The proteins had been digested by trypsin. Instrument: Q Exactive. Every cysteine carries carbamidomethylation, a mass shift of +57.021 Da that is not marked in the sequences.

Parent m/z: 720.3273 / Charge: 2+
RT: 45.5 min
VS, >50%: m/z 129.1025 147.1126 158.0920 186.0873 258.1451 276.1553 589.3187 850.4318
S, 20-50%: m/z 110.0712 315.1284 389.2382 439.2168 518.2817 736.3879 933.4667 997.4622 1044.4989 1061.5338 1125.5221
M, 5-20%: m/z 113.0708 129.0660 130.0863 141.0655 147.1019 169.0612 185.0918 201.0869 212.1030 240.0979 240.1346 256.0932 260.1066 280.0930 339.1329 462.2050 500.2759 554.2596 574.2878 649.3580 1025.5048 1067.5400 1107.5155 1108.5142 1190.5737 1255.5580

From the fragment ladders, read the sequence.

Given a precursor m/z of 720.3273 and a charge of 2+, the neutral mass equals 1438.640 Da.

y ions: C-terminus first, starting mass water plus a proton (19.018):
y1 147.1126: +128.0948 = K
y2 276.1553: +129.0427 = E
y3 389.2382: +113.0829 = L/I
y4 518.2817: +129.0435 = E
y5 589.3187: +71.0370 = A
y6 736.3879: +147.0692 = F
y7 850.4318: +114.0439 = N
y8 997.4622: +147.0304 = M(+15.99)
y9 1125.5221: +128.0599 = Q
MH+ exceeds the last y ion by 314.13, corresponding to a gap consistent with Q + W

b ladder, read from the N-terminal end, beginning with a proton (1.007):
b2 186.0873: +185.0800 = a gap consistent with A + N, or G + Q
b3 315.1284: +129.0411 = E

Sequence with mass gaps: [gap 185.0800]EQM(+15.99)NFAELEK. Leu and Ile weigh the same, so both are written L.

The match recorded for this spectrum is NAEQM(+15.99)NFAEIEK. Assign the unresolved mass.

185.0800 Da is NA, whose residues add up to 185.080.
Total: 1438.640 Da calculated, 1438.640 Da from the precursor.

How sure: secure
Fragment annotation: 129.10 is y1-18, 130.09 is y1-17, 147.11 is y1, 158.09 is a2, 169.06 is b2-17, 186.09 is b2, 201.09 is internal AE, 258.15 is y2-18, 276.16 is y2, 315.13 is b3, 389.24 is y3, 500.28 is y4-18, 518.28 is y4, 554.26 is y9-18(2+), 589.32 is y5, 736.39 is y6, 850.43 is y7, 933.47 is y8-64, 997.46 is y8, 1107.52 is y9-18, 1108.51 is y9-18 iso1, 1125.52 is y9, 1190.57 is y10-64